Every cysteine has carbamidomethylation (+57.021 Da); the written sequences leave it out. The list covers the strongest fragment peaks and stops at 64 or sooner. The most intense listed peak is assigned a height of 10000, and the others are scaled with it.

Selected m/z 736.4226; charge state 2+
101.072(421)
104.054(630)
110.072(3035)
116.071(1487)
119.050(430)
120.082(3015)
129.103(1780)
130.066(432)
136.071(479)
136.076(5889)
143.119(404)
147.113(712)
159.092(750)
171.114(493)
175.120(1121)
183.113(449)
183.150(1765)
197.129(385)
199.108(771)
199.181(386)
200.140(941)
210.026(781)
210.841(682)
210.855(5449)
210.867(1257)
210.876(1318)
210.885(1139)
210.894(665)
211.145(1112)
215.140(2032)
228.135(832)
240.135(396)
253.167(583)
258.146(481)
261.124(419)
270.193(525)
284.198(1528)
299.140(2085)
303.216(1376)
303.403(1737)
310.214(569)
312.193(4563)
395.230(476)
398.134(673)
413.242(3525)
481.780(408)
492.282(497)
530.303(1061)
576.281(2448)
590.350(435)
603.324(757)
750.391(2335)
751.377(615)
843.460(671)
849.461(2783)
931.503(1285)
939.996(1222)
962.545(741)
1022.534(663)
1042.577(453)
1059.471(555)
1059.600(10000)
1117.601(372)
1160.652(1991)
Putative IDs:
1) [Formyl]-GLITPIVFNADRK	good
Mods: formylation on the N-terminus
Molecular formula: C67H110N18O19
Monoisotopic mass: 1470.8195 Da
Error: +7.6 ppm
Share of listed intensity explained: 51%
Bonds covered: 9 of 12
Measured neutral mass: 1470.831 Da
Residues whose order the peaks leave open: G1-L2, N9-D11
Peak identities:
mz,ion
120.08,Imm-F
129.10,y1-18
147.11,y1
171.11,a2
183.15,internal-PI-28
197.13,internal-IT-18
199.11,b2
211.15,internal-PI
215.14,internal-IT
284.20,a3
303.22,y2
310.21,internal-PIV
312.19,b3
395.23,b4-18
413.24,b4
481.78,y8^2+
492.28,b5-18
530.30,y9^2+
603.32,y5
750.39,y6
849.46,y7
962.55,y8
1042.58,y9-17
1059.60,y9
1160.65,y10

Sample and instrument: Sample organism: Drosophila melanogaster. Proteins were proteolysed with trypsin. Fragmentation: HCD.